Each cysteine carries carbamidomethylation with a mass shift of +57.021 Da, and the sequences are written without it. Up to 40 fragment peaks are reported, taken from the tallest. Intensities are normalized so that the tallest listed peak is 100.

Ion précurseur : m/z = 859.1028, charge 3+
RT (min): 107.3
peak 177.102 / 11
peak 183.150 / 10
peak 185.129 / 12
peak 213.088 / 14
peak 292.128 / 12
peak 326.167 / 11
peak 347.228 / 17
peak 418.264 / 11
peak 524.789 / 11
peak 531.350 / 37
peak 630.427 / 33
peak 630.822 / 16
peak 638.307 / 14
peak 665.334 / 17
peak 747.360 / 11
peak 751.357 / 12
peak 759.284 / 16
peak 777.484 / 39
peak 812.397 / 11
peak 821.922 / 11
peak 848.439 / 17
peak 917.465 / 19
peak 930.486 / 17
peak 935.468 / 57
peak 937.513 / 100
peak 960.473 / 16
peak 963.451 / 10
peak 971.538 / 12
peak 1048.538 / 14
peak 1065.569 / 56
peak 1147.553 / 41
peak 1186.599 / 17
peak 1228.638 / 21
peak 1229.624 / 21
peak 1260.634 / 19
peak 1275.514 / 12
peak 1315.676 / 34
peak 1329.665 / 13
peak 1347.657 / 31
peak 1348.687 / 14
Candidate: GFYNRPLSPDLSYQCFVLASLK, probability 99%
Modified residues: only the fixed ones
Elemental formula: C119H179N29O33S
Calculated mass: 2574.2941 Da
Precursor mass error: -2.9 ppm
Bond coverage: 13 of 21
Measured neutral mass: 2574.287 Da
Matched peaks:
347.228: y3
418.264: y4
531.350: y5
630.427: y6
777.484: y7
937.513: y8
1065.569: y9
1228.638: y10
1315.676: y11
638.307: b5
848.439: b7
935.468: b8
1147.553: b10
1260.634: b11
630.822: b11++
1347.657: b12
1048.538: y9-NH3
812.397: y14-NH3++
917.465: b8-H2O
1329.665: b12-H2O
665.334: b12-H2O++
747.360: b13-NH3++
177.102: a2
185.129: int LA
213.088: int PD
292.128: int YQ
326.167: int PDL

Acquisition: Origin (species): Homo sapiens. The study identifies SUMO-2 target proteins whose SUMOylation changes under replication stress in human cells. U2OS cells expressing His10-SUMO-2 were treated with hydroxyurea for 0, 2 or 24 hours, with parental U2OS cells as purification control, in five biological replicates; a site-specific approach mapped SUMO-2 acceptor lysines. Sample details: strain: U2OS; treatment: hydroxyurea; time: 2 h; extract: His10-SUMO-2 conjugate purification (denaturing). Enzyme: trypsin. Spectra were acquired by HCD fragmentation.